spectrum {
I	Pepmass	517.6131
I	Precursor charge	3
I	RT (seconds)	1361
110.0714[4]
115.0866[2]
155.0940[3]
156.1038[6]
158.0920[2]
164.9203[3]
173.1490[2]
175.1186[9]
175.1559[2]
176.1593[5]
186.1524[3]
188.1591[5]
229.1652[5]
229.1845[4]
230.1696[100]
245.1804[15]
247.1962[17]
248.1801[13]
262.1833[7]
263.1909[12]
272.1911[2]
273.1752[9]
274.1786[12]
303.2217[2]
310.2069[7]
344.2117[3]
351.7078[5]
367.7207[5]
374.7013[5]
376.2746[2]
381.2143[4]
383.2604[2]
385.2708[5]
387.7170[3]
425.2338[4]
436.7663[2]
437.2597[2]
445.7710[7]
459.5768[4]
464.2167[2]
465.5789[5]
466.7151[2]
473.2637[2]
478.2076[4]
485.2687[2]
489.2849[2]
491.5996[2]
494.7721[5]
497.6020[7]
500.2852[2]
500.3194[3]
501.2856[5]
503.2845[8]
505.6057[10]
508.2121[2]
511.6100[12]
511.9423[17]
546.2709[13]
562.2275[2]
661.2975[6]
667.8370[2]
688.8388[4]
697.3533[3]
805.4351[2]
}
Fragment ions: 175.1186 = y1 +R, 310.2069 = y3++ +SK(tmt), 367.7207 = y4++ +D, 445.7710 = y5++ +R, 503.2845 = y6++ +D, 344.2117 = b1 +(tmt)-N, 546.2709 = b3 +SD, 661.2975 = b4 +D, 466.7151 = b6++ +RD, 158.0920 = y1-NH3, 436.7663 = y5-H2O++, 437.2597 = y5-NH3++, 494.7721 = y6-NH3++, 511.6100 = prec-H2O+++, 511.9423 = prec-NH3+++, 230.1696 = intact tag
Call: (tmt)-NSDDRDSK(tmt)R - 99%
PTMs: a TMT 6/10/11-plex tag on the N-terminus and a TMT 6/10/11-plex tag on K8
Mass error: -2.5 ppm
Intensity explained: 47%
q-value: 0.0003
Source protein: Cyclin-dependent kinase 11B (Cdk11b, P24788)
Measured neutral mass: 1549.817 Da
Order not fixed by the main ion series: S2-D3, S7-K8

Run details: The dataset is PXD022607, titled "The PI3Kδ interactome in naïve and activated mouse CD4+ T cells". The specimen is from Mus musculus. Proteins were digested with trypsin. How were the spectra acquired? On Q Exactive Plus, using HCD.